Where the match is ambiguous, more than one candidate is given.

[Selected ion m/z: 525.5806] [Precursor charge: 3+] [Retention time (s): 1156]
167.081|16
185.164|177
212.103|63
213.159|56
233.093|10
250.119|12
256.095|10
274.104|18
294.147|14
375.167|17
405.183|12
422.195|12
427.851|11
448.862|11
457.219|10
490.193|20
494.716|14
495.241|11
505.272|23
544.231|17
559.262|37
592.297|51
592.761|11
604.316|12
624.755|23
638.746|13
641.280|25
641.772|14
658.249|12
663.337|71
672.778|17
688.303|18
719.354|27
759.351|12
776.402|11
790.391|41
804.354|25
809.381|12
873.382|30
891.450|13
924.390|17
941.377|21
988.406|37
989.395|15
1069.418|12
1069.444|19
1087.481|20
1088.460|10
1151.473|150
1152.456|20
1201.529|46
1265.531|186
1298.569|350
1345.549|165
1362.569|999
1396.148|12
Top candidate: LVPNYDNAEHQM(ox)K - 0.99
PTMs: oxidation on M12
Theoretical neutral mass: 1573.7195 Da
Error: +0.3 ppm
Bonds covered: 9 of 12
Order taken from the database: L1-V2, H10-Q11, M12-K13
What each peak is: a(2) (185.164) | int(PN) (212.103) | b(2) (213.159) | y(2) (294.147) | int(PNY) (375.167) | y(3)-NH3 (405.183) | int(PNYD) (490.193) | y(8) 2+ (494.716) | y(4) (559.262) | y(10)-NH3 2+ (624.755) | y(11)-H2O 2+ (672.778) | y(5) (688.303) | y(6) (759.351) | y(7)-CH4SO (809.381) | y(7) (873.382) | y(8) (988.406) | y(9)-CH4SO (1087.481) | y(9) (1151.473) | y(10) (1265.531) | y(11)-CH4SO (1298.569) | y(11)-NH3 (1345.549) | y(11) (1362.569)

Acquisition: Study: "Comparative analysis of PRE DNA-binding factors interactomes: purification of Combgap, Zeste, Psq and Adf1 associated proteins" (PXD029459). In terms of species, the sample is from Drosophila melanogaster. Protease: trypsin. Tandem mass spectra were obtained on Orbitrap Fusion Lumos.